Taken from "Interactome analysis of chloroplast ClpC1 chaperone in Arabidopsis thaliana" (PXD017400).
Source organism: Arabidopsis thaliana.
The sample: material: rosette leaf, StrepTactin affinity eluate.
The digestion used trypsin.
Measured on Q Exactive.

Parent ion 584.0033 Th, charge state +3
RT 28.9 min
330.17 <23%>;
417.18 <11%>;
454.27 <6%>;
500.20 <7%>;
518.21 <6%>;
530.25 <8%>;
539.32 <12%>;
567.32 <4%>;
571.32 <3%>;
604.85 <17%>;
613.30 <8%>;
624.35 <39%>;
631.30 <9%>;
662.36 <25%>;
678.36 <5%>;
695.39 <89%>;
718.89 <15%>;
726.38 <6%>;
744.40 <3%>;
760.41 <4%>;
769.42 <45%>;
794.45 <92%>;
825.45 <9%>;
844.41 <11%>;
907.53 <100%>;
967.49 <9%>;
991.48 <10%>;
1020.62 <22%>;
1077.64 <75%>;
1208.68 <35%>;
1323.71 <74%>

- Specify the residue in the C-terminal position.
  Arginine, symbol R.

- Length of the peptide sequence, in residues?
  Residues: 16.

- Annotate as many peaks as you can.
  [(907.53, "y8"), (794.45, "y7"), (695.39, "y6"), (1077.64, "y10"), (1323.71, "y12"), (769.42, "y14 2+"), (624.35, "y5"), (1208.68, "y11"), (662.36, "y12 2+"), (1020.62, "y9"), (604.85, "y11 2+"), (718.89, "y13 2+"), (539.32, "y10 2+"), (417.18, "int LDMG"), (825.45, "b8-H2O"), (454.27, "y8 2+"), (678.36, "y6-NH3"), (760.41, "y14-H2O 2+"), (567.32, "y4")]

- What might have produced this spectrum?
  VITLDMGLLVAGTKYR
Probability correct: 99%